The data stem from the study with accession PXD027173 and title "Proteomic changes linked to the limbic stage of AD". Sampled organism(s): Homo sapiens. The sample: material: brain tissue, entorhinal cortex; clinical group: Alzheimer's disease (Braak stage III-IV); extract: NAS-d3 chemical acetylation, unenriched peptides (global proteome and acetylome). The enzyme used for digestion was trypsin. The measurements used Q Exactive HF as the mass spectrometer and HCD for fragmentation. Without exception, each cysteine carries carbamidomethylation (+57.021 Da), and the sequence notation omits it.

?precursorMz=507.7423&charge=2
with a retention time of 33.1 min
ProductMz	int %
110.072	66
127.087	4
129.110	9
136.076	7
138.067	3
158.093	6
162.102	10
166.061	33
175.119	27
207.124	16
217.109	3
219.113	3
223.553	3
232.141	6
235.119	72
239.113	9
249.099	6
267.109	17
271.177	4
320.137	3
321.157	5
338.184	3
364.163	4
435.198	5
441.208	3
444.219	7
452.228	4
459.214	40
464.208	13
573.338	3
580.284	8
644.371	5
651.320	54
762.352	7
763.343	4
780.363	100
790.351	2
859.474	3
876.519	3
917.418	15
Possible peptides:
1. PHEAQNYR, 99%
Backbone bonds with an ion: 7 of 7 | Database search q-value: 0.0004 | Protein match: Transmembrane protein 163 (TMEM163, Q8TC26) | Residues: 78-85 | Residues whose order the peaks leave open: none
Fragment annotation: 175.119 = y1, 338.184 = y2, 452.228 = y3, 580.284 = y4, 651.320 = y5, 780.363 = y6, 917.418 = y7, 459.214 = y7(2+), 235.119 = b2, 364.163 = b3, 435.198 = b4, 158.093 = y1-17, 321.157 = y2-17, 762.352 = y6-18, 763.343 = y6-17, 217.109 = b2-18, 207.124 = a2, 239.113 = internal-HE-28, 249.099 = internal-HE-18, 267.109 = internal-HE, 110.072 = imm H, 136.076 = imm Y